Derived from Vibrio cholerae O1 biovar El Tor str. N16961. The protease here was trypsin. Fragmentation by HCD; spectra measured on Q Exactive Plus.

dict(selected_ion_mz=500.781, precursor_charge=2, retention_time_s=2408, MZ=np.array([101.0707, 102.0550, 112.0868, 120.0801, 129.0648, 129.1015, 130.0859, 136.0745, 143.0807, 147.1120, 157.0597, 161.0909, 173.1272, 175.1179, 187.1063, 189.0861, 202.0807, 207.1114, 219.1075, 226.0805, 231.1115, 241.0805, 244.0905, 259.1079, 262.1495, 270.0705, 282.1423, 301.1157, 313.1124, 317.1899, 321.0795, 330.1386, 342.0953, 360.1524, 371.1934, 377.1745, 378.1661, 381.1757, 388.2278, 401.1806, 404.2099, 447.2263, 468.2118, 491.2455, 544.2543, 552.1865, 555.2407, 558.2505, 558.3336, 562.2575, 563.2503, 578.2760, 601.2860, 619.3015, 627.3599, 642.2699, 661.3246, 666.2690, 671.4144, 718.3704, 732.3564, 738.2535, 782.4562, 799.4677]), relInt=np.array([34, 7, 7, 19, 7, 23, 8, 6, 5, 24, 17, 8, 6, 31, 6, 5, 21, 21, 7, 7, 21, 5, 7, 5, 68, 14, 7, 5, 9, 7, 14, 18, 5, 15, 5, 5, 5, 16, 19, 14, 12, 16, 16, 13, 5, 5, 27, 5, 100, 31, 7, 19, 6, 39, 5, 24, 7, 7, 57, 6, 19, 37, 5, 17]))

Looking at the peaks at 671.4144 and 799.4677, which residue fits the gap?
It works out to 128.0533, which fits glutamine (Q) (residue mass 128.0586).

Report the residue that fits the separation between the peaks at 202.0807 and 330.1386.
A residue mass of 128.0586, that of glutamine (Q), matches the observed gap of 128.0579.

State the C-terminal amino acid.
The residue is arginine (R).

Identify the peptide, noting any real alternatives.
- SNQLGLAAAR [almost certain, 99%]

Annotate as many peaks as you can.
mz,ion
175.1179,y1+
317.1899,y3+
388.2278,y4+
558.3336,y6+
671.4144,y7+
799.4677,y8+
202.0807,b2+
330.1386,b3+
313.1124,b3-NH3+
101.0707,imm(Q)
112.0868,imm(R-NH3)